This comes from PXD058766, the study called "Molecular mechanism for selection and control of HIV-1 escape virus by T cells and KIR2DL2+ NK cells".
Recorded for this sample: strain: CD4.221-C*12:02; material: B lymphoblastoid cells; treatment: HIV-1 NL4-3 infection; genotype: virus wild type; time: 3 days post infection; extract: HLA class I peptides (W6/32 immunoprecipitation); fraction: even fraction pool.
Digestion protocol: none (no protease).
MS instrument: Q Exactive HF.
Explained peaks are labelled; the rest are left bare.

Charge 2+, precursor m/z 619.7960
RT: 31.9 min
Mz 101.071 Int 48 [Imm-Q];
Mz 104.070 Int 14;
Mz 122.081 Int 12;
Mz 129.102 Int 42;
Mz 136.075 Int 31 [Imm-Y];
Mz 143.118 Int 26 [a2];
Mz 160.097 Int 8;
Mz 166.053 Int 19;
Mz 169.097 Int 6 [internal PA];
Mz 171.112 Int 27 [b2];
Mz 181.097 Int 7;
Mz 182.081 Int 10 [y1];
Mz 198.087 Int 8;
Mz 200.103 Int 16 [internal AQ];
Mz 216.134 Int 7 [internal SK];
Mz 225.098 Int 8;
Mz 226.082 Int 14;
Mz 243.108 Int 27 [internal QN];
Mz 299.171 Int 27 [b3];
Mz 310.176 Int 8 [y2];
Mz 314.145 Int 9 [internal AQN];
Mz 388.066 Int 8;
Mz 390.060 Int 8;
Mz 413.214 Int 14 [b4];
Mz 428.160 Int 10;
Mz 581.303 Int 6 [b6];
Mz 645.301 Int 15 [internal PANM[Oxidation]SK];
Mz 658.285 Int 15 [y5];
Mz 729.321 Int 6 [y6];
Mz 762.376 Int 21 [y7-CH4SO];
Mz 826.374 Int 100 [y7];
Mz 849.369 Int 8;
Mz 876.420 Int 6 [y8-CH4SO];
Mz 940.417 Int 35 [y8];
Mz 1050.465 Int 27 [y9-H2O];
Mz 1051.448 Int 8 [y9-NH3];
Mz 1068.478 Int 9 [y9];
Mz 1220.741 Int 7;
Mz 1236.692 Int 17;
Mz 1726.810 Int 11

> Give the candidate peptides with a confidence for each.
VAQNPANM[Oxidation]SKY
Assignment confidence: 99%
Competing matches: none